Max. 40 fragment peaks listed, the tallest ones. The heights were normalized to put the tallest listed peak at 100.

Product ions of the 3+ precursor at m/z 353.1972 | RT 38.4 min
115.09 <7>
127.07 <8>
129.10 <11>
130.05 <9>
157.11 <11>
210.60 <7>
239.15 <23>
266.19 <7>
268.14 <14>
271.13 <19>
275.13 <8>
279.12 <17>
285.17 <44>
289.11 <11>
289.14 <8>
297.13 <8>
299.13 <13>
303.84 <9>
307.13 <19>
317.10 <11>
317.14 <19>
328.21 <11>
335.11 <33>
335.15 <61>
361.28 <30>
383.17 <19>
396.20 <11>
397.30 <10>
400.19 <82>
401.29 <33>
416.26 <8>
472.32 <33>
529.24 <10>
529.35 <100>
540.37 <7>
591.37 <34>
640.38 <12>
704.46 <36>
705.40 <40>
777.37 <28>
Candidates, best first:
* RQDEGARLL 0.99
Mods: none
Elemental formula: C43H76N16O15
Calculated monoisotopic mass: 1056.5676 Da
Error: +2.0 ppm
Bonds covered: 5 of 8
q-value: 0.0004
Protein: Trinucleotide repeat-containing gene 18 protein (TNRC18, O15417)
Position in protein: 310-318
Taxon: Homo sapiens
Neutral mass: 1056.570 Da
Stretches of unproven order: R1-Q2, R7-L9
Peak labels: 268.14 [b2-NH3] | 285.17 [b2] | 383.17 [b3-NH3] | 400.19 [b3] | 401.29 [y3] | 472.32 [y4] | 529.24 [b4] | 529.35 [y5] | 640.38 [y6-H2O]

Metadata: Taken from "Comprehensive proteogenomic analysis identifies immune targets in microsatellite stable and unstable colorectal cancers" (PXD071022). The origin of the sample is Homo sapiens. Recorded for this sample: material: primary tumor tissue (colon); clinical group: mucinous adenocarcinoma; extract: HLA class I peptides (W6/32 immunoprecipitation). Which protease was used? None; the peptides were measured undigested. The peptides were measured on Orbitrap Ascend.